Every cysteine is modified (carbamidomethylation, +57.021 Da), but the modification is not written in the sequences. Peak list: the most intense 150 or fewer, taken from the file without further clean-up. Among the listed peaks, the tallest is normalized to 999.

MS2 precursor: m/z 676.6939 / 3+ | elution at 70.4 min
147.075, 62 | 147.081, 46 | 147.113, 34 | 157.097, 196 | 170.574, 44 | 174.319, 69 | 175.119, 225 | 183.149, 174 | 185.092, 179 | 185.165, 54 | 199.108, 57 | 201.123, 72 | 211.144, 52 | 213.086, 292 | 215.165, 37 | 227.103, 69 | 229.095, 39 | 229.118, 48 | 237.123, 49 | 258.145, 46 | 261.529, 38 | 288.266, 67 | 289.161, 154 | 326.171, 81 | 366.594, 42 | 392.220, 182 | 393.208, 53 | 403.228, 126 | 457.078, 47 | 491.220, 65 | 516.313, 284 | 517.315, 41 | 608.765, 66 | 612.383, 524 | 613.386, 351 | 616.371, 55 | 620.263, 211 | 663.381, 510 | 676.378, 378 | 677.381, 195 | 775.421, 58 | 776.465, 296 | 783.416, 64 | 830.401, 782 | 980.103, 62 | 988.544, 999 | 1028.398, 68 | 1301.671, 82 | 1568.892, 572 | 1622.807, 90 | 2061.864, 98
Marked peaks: 175.119 y1, 403.228 y3, 516.313 y4, 663.381 y5, 776.465 y6, 988.544 y8, 1301.671 y11, 157.097 b2, 258.145 b3, 326.171 internal-PDI, 517.315 y4 isotope
Best match: GVTEQLVSPEPDIFIVER
Chance of being right: 99%
Other possibilities: -
Modified residues: none; Molecular formula: C91H146N22O30; Calculated monoisotopic mass: 2027.0575 Da; Error: +1.2 ppm; Bonds covered: 9 of 17; Observed mass: 2027.060 Da

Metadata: Organism(s): Schistosoma mansoni. Digestion protease: trypsin. The data come from Q Exactive HF.